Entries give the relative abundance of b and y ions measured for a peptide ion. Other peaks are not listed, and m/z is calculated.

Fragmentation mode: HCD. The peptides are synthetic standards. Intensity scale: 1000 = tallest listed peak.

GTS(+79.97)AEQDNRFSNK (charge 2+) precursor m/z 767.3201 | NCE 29
147.113;190 y1 / 261.156;280 y2 / 348.188;260 y3 / 495.256;220 y4 / 569.268;180 y9^2 /
604.786;1000 y10^2 / 688.286;290 y11^2 / 765.400;610 y6 / 880.427;360 y7 / 1008.486;500 y8 /
1137.528;180 y9 / 1208.565;510 y10

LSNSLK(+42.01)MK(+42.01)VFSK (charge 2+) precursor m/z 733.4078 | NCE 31
147.113;110 y1 / 201.123;160 b2 / 234.145;290 y2 / 315.166;100 b3 / 381.213;430 y3 /
402.198;150 b4 / 476.270;90 y7^2 / 480.282;300 y4 / 515.282;40 b5 / 532.812;50 y8^2 /
576.328;20 y9^2 / 633.350;30 y10^2 / 650.387;410 y5 / 676.866;10 y11^2 / 685.388;40 b6 /
781.428;800 y6 / 951.533;1000 y7 / 986.534;20 b8 / 1064.617;330 y8 / 1151.649;320 y9 /
1265.692;140 y10 / 1352.724;100 y11

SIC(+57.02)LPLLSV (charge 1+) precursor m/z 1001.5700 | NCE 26
201.123;40 b2 / 318.202;60 y3 / 361.154;410 b3 / 474.238;200 b4 / 528.339;1000 y5 /
571.291;100 b5 / 641.423;110 y6 / 684.375;300 b6 / 797.459;250 b7 / 801.454;30 y7 /
884.491;90 b8

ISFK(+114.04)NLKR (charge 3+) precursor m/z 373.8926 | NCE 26
175.119;80 y1 / 201.123;30 b2 / 303.214;40 y2 / 386.743;140 y5^2 / 416.298;30 y3 /
460.277;300 y6^2 / 503.793;1000 y7^2 / 530.341;160 y4 / 704.373;20 b5 / 772.479;110 y5

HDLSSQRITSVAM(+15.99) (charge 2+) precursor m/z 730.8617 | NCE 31
166.053;380 y1 / 237.090;650 y2 / 253.093;1000 b2 / 366.177;180 b3 / 519.770;180 b9^2 /
563.286;500 b10^2 / 612.820;410 b11^2 / 637.323;200 y6 / 648.339;740 b12^2 / 824.401;150 b7 /
1095.546;310 y10 / 1208.630;420 y11 / 1323.657;260 y12

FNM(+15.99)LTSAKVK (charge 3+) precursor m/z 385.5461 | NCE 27
147.113;300 y1 / 187.642;10 y3^2 / 223.160;60 y4^2 / 246.181;240 y2 / 262.119;330 b2 /
266.676;180 y5^2 / 317.200;130 y6^2 / 373.742;80 y7^2 / 374.276;200 y3 / 409.154;450 b3 /
445.313;350 y4 / 447.260;360 y8^2 / 504.281;470 y9^2 / 522.238;120 b4 / 532.345;1000 y5 /
623.286;20 b5 / 633.393;740 y6 / 746.477;360 y7

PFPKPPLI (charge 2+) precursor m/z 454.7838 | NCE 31
132.102;110 y1 / 245.128;120 b2 / 245.186;10 y2 / 284.168;20 b5^2 / 332.694;10 b6^2 /
332.723;30 y6^2 / 342.239;50 y3 / 389.237;20 b7^2 / 439.292;1000 y4 / 664.439;200 y6 /
811.508;40 y7

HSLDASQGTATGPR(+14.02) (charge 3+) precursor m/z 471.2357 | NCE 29
172.108;10 y3^2 / 189.135;60 y1 / 222.632;20 y4^2 / 225.098;220 b2 / 227.108;10 b4^2 /
258.150;10 y5^2 / 262.627;10 b5^2 / 286.187;110 y2 / 306.143;100 b6^2 / 338.182;60 b3 /
343.209;490 y3 / 370.172;30 b7^2 / 398.683;130 b8^2 / 444.257;1000 y4 / 449.207;40 b9^2 /
453.209;470 b4 / 515.294;700 y5 / 524.246;730 b5 / 611.278;360 b6 / 616.341;270 y6 /
673.363;840 y7 / 739.337;140 b7 / 796.358;150 b8 / 801.421;60 y8 / 897.406;40 b9 /
968.443;10 b10

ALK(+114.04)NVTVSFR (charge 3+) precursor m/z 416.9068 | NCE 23
175.119;40 y1 / 185.128;80 b2 / 205.113;30 y3^2 / 254.648;70 y4^2 / 305.171;60 y5^2 /
320.692;60 b5^2 / 322.187;60 y2 / 371.216;140 b6^2 / 409.219;750 y3 / 420.751;20 b7^2 /
427.266;50 b3 / 508.288;1000 y4 / 532.796;150 y8^2 / 541.309;120 b4 / 589.338;30 y9^2 /
609.336;570 y5 / 640.378;250 b5 / 708.404;20 y6 / 741.425;120 b6 / 822.447;20 y7

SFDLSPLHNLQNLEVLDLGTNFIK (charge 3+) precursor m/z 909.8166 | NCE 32
147.113;270 y1 / 235.108;340 b2 / 260.197;120 y2 / 350.135;340 b3 / 407.265;140 y3 /
463.219;110 b4 / 521.308;180 y4 / 622.356;240 y5 / 626.820;130 b11^2 / 679.377;700 y6 /
683.841;240 b12^2 / 740.383;250 b13^2 / 792.461;620 y7 / 907.488;880 y8 / 984.531;100 y17^2 /
1011.489;120 b9 / 1020.572;1000 y9 / 1089.599;130 y19^2 / 1119.641;570 y10 / 1124.573;340 b10 /
1248.683;410 y11 / 1252.632;250 b11 / 1366.675;170 b12 / 1608.802;180 b14

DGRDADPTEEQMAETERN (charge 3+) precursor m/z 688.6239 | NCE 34
133.061;140 y1 / 173.056;10 b2 / 258.114;150 b5^2 / 289.162;130 y2 / 315.628;30 b6^2 /
329.157;40 b3 / 364.154;50 b7^2 / 414.678;70 b8^2 / 418.204;90 y3 / 444.184;40 b4 /
479.199;120 b9^2 / 515.221;160 b5 / 519.252;340 y4 / 543.720;130 b10^2 / 607.750;60 b11^2 /
630.248;1000 b6 / 648.295;340 y5 / 673.270;40 b12^2 / 719.332;610 y6 / 727.301;60 b7 /
828.348;160 b8 / 850.372;300 y7 / 957.391;220 b9 / 966.405;20 b17^2 / 978.431;90 y8 /
1086.433;100 b10 / 1107.474;50 y9 / 1214.492;60 b11 / 1236.516;20 y10

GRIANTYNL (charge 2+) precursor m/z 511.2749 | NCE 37
132.102;250 y1 / 214.130;120 b2 / 246.145;220 y2 / 307.174;50 b6^2 / 327.214;70 b3 /
398.251;150 b4 / 512.294;550 b5 / 613.342;1000 b6 / 776.405;320 b7 / 890.448;220 b8

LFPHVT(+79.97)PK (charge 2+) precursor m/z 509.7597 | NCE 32
147.113;60 y1 / 244.166;410 y2 / 261.160;120 b2 / 331.157;270 y5^2 / 358.213;10 b3 /
379.683;1000 y6^2 / 425.180;40 y3 / 453.218;40 y7^2 / 495.271;10 b4 / 524.248;130 y4 /
661.307;130 y5 / 758.360;630 y6 / 905.428;20 y7